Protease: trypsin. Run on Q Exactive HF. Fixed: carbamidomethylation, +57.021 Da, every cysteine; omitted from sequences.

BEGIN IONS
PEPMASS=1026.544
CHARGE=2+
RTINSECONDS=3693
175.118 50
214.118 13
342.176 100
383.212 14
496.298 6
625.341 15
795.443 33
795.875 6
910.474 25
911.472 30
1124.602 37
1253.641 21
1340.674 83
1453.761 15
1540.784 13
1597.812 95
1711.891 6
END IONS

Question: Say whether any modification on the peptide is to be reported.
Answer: No modification to report.

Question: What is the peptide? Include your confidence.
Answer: VNQIGSLSETIDAVELAHR
Confidence: near certain

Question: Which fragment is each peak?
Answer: 175.118 -> y_1, 383.212 -> y_3, 496.298 -> y_4, 625.341 -> y_5, 795.443 -> y_7, 910.474 -> y_8, 1124.602 -> y_10, 1253.641 -> y_11, 1340.674 -> y_12, 1453.761 -> y_13, 1540.784 -> y_14, 1597.812 -> y_15, 214.118 -> b_2, 342.176 -> b_3, 911.472 -> y_17-17^2